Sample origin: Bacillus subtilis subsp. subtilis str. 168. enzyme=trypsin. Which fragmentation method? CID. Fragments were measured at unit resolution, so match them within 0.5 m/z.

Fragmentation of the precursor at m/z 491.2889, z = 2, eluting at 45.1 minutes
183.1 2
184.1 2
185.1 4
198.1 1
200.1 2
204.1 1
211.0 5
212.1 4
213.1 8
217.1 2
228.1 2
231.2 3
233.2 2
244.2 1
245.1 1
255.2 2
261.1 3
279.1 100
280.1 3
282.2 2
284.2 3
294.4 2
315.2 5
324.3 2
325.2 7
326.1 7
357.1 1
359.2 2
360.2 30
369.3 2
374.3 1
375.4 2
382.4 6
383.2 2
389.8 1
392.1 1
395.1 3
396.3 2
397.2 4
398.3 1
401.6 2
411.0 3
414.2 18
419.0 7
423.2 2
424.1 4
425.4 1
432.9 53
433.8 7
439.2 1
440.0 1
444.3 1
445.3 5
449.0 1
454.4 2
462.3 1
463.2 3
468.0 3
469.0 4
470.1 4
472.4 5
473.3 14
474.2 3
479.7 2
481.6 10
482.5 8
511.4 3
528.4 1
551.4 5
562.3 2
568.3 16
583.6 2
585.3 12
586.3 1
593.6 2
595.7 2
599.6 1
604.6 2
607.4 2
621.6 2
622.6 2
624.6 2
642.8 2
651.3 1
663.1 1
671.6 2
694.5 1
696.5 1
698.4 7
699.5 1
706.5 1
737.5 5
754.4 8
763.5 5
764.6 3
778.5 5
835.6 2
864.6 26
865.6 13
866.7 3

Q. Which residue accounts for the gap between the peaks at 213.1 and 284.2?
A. With a residue mass of 71.0, alanine (A) matches the gap of 71.1.

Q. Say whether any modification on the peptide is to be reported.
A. No reportable modification.

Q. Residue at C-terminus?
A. Glutamine (Q)

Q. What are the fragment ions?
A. 414.2 [y4] | 585.3 [y6] | 698.4 [y7] | 213.1 [b2] | 284.2 [b3] | 397.2 [b4] | 568.3 [b6] | 778.5 [b8] | 185.1 [a2] | 398.3 [b4 13C] | 586.3 [y6 13C] | 699.5 [y7 13C]

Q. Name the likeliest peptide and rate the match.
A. VIAIGNPLGQ
Est. probability: 99%
Also possible: none in contention

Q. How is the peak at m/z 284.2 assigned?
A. The signal at m/z 284.2 corresponds to b3, namely the first 3 residues (VIA), charge 1+.

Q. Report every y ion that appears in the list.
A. y4, y6 and y7.

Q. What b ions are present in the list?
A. b2, b3, b4, b6 and b8.